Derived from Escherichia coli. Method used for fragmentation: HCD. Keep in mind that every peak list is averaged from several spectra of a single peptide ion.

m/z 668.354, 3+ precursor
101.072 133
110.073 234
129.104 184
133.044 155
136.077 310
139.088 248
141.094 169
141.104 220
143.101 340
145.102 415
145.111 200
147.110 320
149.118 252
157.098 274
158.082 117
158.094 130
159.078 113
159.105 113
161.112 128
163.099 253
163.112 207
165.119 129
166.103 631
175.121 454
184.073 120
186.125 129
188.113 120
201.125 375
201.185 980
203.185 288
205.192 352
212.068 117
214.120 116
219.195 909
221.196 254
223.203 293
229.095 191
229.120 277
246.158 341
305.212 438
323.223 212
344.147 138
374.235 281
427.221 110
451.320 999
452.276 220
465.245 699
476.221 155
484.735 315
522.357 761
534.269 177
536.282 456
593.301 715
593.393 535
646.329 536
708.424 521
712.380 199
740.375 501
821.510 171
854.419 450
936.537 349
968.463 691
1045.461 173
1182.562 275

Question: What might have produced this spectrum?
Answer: [iTRAQ8plex]-C[Carbamidomethyl]AGFNNVDLDAAK[iTRAQ8plex], probability 99%

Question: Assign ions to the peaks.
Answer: immonium C(cam) at 133.044, whole tag at 305.212, int(DLD) at 344.147, y1 at 451.320, b1 at 465.245, y2 at 522.357, b2 at 536.282, b3 at 593.301, y3 at 593.393, y4 at 708.424, a4 at 712.380, b4 at 740.375, y5 at 821.510, b5 at 854.419, y6 at 936.537, b6 at 968.463, b8 at 1182.562

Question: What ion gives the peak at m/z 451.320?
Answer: Assignment for m/z 451.320: y1, i.e. the last residue (K), charge 1+.

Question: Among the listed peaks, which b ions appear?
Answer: b1, b2, b3, b4, b5, b6 and b8.

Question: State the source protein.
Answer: D-lactate dehydrogenase (ldhA, P52643), residues 76 to 88.

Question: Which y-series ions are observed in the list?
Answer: y1, y2, y3, y4, y5 and y6.